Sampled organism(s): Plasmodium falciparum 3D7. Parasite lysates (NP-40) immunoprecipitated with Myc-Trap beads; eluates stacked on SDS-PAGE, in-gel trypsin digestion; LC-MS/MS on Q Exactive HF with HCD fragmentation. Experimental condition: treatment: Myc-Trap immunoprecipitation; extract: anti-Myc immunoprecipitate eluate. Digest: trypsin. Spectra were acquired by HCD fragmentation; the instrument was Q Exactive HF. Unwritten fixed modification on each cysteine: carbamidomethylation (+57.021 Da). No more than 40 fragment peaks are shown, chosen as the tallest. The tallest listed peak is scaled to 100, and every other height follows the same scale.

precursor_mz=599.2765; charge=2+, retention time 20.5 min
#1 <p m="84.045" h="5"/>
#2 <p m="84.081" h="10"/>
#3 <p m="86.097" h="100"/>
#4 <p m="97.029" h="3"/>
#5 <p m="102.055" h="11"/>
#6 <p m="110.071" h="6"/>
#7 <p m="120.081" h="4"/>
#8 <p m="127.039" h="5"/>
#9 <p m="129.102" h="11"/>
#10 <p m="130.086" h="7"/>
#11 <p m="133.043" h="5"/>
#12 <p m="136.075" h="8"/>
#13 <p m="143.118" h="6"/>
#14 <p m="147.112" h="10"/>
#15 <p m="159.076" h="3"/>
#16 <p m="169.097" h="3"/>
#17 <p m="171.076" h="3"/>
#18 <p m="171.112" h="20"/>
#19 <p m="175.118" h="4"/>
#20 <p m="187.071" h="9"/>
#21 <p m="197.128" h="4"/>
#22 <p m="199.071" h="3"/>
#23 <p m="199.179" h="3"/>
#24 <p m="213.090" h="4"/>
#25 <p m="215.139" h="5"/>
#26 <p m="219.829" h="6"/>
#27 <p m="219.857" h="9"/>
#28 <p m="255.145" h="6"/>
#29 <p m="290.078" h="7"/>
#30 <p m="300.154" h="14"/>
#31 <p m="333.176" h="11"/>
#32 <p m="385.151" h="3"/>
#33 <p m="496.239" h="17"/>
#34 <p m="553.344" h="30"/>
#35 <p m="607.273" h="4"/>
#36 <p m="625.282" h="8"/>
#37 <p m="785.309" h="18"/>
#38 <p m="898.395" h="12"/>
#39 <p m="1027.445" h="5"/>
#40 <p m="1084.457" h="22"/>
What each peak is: 147.112 y1; 333.176 y3; 496.239 y4; 625.282 y5; 785.309 y6; 898.395 y7; 1027.445 y8; 1084.457 y9; 171.112 b2; 300.154 b3; 129.102 y1-18; 130.086 y1-17; 607.273 y5-18; 143.118 a2; 159.076 int GE-28; 187.071 int GE; 290.078 int CE; 84.045 imm E-18; 84.081 imm K-17; 86.097 imm L/I; 102.055 imm E; 133.043 imm C(cam); 136.075 imm Y
Possible sequences:
1. IGELCEYGEK - high
Mods: only the fixed ones; Formula: C51H80N12O19S; Theoretical neutral mass: 1196.5383 Da; Share of listed intensity explained: 76%; Source protein: Proliferation-associated protein 2g4, putative (PF3D7_1428300, Q8ILI2); Protein positions: 41-50; Taxon: Plasmodium falciparum; Residues whose order the peaks leave open: G8-E9